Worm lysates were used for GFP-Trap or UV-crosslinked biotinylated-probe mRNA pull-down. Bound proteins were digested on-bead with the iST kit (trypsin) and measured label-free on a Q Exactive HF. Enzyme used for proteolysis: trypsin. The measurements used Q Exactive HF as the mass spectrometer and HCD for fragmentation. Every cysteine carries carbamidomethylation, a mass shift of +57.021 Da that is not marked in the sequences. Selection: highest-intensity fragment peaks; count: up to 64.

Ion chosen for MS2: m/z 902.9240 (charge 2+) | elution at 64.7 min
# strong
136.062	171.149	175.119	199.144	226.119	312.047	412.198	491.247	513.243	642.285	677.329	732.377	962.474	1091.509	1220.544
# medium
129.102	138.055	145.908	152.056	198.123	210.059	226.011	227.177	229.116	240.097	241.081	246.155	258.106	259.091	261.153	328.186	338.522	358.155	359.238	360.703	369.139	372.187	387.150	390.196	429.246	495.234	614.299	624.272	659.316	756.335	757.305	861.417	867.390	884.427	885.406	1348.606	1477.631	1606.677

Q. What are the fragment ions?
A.
y1 +R 175.12
y2 +A 246.16
y3 +L 359.24
y6 +NQM 732.38
y7 +E 861.42
y8 +T 962.47
y9 +E 1091.51
y10 +E 1220.54
y11 +Q 1348.61
y12 +E 1477.63
y13 +E 1606.68
b2 +VV 199.14
b3 +E 328.19
a2 171.15
internal EEQ-H2O 369.14
internal EEQ 387.15

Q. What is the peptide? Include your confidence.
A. VVEEQEETENQMLAR
Conf.: 99%

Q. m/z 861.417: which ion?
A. m/z 861.417 is identified as y7, representing the last 7 residues (ENQMLAR), charge 1+.

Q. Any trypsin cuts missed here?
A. No site was missed.

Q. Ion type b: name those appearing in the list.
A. b2 and b3.